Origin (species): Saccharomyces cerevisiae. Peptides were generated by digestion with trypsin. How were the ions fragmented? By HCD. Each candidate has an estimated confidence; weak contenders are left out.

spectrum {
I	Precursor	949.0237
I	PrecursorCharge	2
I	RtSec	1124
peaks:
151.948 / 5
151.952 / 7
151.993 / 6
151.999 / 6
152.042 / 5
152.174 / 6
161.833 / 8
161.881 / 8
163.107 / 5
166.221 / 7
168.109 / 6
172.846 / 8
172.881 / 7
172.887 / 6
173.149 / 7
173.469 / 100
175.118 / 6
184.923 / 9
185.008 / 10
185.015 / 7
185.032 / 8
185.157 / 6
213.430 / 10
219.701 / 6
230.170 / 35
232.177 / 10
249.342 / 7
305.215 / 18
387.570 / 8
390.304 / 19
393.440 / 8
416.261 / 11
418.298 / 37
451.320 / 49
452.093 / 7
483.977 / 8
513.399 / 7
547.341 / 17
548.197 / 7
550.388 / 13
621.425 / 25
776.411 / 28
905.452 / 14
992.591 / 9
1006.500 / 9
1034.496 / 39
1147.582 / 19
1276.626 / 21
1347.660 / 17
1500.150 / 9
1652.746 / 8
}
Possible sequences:
1. (+304.21)-IENDEELEAVK(+304.21) (99%)
Precursor error: +1.4 ppm
Explained intensity: 46%
Cleavages seen: 9 of 10
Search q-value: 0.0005
Species: Saccharomyces cerevisiae
Residues the ladder does not order: N3-D4
What each peak is: 451.320 = y1, 1034.496 = b6, 418.298 = b1, 776.411 = b4, 621.425 = y3, 1276.626 = b8, 390.304 = a1, 1147.582 = b7, 305.215 = whole tag, 1347.660 = b9, 547.341 = b2, 905.452 = b5, 550.388 = y2, 1006.500 = a6, 992.591 = y6